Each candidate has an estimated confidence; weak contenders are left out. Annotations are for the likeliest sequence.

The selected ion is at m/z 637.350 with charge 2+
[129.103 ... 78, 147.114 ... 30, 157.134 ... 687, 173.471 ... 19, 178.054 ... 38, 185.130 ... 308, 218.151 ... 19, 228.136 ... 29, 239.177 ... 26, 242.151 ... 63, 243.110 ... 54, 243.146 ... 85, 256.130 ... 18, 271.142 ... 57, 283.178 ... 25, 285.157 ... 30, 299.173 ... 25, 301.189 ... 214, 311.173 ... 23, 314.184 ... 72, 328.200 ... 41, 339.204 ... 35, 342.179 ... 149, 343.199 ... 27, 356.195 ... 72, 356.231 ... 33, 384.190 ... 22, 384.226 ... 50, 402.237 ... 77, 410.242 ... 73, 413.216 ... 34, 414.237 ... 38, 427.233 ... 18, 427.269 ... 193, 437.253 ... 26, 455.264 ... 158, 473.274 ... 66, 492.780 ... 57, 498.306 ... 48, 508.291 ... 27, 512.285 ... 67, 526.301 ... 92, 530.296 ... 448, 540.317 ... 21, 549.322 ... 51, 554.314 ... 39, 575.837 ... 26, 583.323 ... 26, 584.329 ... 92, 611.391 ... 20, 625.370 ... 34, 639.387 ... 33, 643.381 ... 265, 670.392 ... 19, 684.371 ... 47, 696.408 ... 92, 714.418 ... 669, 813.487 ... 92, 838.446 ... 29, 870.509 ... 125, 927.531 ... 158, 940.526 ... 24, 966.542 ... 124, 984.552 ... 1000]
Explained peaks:
- 147.114: y(1)
- 218.151: y(2)
- 185.130: b(2)
- 242.151: b(3)
- 299.173: b(4)
- 356.195: b(5)
- 455.264: b(6)
- 526.301: b(7)
- 639.387: b(8)
- 696.408: b(9)
- 129.103: y(1)-H2O
- 301.189: y(3)-H2O
- 437.253: b(6)-H2O
- 508.291: b(7)-H2O
- 157.134: a(2)
- 328.200: a(5)
- 427.269: a(6)
- 498.306: a(7)
- 611.391: a(8)
- 228.136: internal LGG
- 271.142: internal GGGV
- 285.157: internal LGGG
ID: ALGGGVAIGAM[+57.0215]TAK (confidence 25%); something else (confidence 75%)
Observed mass: 1272.685 Da

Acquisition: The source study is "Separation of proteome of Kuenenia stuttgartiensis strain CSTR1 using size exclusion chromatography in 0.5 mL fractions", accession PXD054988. The sample comes from Candidatus Kuenenia stuttgartensis. Peptides were generated by digestion with trypsin. The fragmentation method was HCD, and the measurements were made on Orbitrap Fusion.